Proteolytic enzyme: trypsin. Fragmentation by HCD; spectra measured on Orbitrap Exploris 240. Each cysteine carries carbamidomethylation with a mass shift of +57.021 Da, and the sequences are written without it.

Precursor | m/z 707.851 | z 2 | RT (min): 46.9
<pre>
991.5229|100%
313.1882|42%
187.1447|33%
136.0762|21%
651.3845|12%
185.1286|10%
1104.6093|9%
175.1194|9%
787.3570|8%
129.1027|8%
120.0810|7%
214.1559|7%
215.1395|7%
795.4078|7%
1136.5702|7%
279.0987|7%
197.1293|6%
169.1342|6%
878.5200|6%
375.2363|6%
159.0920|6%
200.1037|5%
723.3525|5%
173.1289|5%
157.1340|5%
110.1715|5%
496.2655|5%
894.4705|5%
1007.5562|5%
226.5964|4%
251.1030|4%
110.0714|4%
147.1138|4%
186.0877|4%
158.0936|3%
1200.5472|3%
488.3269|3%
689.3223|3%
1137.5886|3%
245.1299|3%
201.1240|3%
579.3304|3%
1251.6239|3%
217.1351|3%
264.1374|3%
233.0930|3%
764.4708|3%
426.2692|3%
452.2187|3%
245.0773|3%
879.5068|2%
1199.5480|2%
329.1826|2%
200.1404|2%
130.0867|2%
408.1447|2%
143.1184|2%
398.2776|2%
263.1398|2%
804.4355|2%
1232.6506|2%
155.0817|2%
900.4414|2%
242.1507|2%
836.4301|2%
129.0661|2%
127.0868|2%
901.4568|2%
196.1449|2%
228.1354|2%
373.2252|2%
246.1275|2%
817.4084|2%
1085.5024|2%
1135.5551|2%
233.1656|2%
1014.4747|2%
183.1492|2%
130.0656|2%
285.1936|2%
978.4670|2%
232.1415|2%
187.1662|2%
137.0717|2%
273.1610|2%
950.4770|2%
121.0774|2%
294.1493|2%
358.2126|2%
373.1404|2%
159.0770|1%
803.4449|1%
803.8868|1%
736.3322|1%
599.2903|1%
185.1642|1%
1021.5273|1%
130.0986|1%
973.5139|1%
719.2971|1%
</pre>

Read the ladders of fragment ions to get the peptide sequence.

Precursor neutral mass is 1413.687 Da (m/z 707.851, charge state 2+).

y-ion ladder, read starting at the C-terminus, from H2O plus a proton (19.018):
y1 175.1194: +156.1016 = R
y3 375.2363: +200.1169 = possibly L/I + S, or T + V
y5 651.3845: +276.1482 = possibly L/I + Y
y6 764.4708: +113.0863 = L/I
y7 878.5200: +114.0492 = N
y8 1007.5562: +129.0362 = E
y10 1251.6239: +244.0677 = possibly D + E
Remainder from the last y ion to MH+: 163.07 = Y

Series: b; read from: N-terminus; start: a proton (1.007):
b2 279.0987: +278.0914 = possibly D + Y, or F + M, or M + M(+15.99)
b3 408.1447: +129.0460 = E

Given the precursor mass, the b ion at 279.0987 and the y ion at 1251.6239 break bonds that are 115.02 apart: D

So far the sequence reads YDEENL[276.1482][200.1169]R, with masses in place of the unread parts. I and L are not distinguished.

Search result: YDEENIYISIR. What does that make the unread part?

276.1482 = YI (calculated 276.147)
200.1169 = SI (calculated 200.116)
Its calculated mass is 1413.678 Da, and the precursor gives 1413.687.

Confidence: 99%
Peak annotations:
* 175.1194 = y1
* 375.2363 = y3
* 651.3845 = y5
* 764.4708 = y6
* 878.5200 = y7
* 1007.5562 = y8
* 1251.6239 = y10
* 279.0987 = b2
* 408.1447 = b3
* 158.0936 = y1-NH3
* 358.2126 = y3-NH3
* 251.1030 = a2
* 136.0762 = immonium Y